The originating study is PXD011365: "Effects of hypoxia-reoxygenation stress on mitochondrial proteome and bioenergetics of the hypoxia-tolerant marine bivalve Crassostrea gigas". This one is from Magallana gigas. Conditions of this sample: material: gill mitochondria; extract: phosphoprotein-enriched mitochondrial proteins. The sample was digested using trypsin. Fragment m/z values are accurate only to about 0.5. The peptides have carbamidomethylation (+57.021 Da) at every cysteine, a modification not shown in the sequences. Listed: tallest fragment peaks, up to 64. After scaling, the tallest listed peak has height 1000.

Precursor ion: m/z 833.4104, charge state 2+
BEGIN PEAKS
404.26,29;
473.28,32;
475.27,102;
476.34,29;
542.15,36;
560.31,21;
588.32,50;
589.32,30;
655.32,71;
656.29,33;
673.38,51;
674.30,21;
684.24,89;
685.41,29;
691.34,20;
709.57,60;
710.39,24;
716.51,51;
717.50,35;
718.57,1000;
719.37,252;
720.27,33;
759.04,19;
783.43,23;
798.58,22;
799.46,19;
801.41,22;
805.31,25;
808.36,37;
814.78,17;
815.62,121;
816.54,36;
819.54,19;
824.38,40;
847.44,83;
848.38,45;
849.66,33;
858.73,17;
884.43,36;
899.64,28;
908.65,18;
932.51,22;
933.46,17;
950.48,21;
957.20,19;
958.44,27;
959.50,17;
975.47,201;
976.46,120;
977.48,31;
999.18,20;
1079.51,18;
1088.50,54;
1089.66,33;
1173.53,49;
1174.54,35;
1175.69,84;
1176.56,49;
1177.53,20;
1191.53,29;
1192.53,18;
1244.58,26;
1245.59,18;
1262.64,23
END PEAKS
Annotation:
404.26,y3 +QEK
475.27,y4 +A
588.32,y5 +I
716.51,y6 +Q
847.44,y7 +M
975.47,y8 +Q
1088.50,y9 +I
1175.69,y10 +S
718.57,y12^2 +PY
691.34,b6
950.48,b8 +QM
1191.53,b10 +QI
1262.64,b11 +A
958.44,y8-17
473.28,b4-18
560.31,b5-18
673.38,b6-18
801.41,b7-18
932.51,b8-18
1173.53,b10-18
1244.58,b11-18
824.38,precursor-18^2
476.34,y4 M+1
848.38,y7 M+1
959.50,y8-17 M+1
976.46,y8 M+1
1089.66,y9 M+1
1176.56,y10 M+1
1192.53,b10 M+1
Shortlist: {"ETPYSIQMQIAQEK": "secure, 99%"}
Modifications: none
Molecular formula: C72H116N18O25S
Error: -1.0 ppm
Share of listed intensity explained: 63%
Backbone bonds with an ion: 9 of 13